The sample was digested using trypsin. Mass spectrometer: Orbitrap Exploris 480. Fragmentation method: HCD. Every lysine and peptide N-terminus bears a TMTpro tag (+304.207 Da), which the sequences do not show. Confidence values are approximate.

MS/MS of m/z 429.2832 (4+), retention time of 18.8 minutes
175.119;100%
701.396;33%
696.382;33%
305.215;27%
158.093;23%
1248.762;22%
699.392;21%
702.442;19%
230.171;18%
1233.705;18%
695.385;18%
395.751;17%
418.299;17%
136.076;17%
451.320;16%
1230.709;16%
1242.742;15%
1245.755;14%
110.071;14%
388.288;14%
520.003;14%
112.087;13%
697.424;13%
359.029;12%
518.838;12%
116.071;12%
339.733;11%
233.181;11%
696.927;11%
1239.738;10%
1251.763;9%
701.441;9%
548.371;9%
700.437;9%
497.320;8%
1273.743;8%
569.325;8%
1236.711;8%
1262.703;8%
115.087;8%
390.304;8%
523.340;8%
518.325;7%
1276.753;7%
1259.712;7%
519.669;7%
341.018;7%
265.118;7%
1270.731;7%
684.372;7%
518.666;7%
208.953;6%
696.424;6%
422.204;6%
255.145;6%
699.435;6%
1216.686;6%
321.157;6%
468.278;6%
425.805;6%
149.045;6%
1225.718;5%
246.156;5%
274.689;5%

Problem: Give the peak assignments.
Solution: {"112.09": "imm R-NH3", "158.09": "y1-NH3", "175.12": "y1", "246.16": "y2", "305.22": "whole tag", "339.73": "y3++", "390.30": "a1", "418.30": "b1", "425.81": "b2++", "518.84": "b4++"}

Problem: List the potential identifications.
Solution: LKADKAR (0.98)

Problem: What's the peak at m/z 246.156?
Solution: m/z 246.156 is y2: the last 2 residues (AR), charge 1+.

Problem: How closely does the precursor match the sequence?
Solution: The error is -2.7 ppm, given a calculated m/z of 429.2843.

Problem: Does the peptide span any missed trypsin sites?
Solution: After K2 and K5; 2 in total.

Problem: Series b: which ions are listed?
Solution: b1, b2 and b4.